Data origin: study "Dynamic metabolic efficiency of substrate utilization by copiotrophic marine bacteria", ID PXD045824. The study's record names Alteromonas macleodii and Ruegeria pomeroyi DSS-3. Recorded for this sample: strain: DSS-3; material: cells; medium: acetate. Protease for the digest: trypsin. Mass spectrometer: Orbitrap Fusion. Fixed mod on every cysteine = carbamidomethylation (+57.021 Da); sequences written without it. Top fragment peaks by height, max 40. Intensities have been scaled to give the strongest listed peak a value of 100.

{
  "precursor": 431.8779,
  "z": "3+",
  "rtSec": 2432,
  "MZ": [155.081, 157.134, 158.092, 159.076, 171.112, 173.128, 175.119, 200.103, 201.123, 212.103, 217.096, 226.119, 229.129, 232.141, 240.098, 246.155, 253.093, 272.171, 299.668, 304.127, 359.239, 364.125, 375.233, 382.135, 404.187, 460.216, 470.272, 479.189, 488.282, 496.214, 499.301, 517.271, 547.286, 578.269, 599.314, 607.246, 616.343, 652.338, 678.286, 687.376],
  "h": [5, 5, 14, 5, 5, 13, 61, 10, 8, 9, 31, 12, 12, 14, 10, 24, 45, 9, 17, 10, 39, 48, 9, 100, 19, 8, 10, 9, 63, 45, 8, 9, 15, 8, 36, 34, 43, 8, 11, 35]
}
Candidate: HDEPQAQELAR
Confidence in the match: 0.99
PTMs: none
Monoisotopic mass: 1292.6109 Da
Mass error: +0.7 ppm
Share of listed intensity explained: 74%
Backbone bonds with an ion: 9 of 10
Peaks accounted for:
158.092 → y1-NH3
175.119 → y1
200.103 → internal QA
226.119 → internal PQ
229.129 → y2-NH3
240.098 → b4++
246.155 → y2
253.093 → b2
299.668 → y5-H2O++
304.127 → b5++
359.239 → y3
364.125 → b3-H2O
382.135 → b3
470.272 → y4-H2O
479.189 → b4
488.282 → y4
599.314 → y5-NH3
607.246 → b5
616.343 → y5
678.286 → b6
687.376 → y6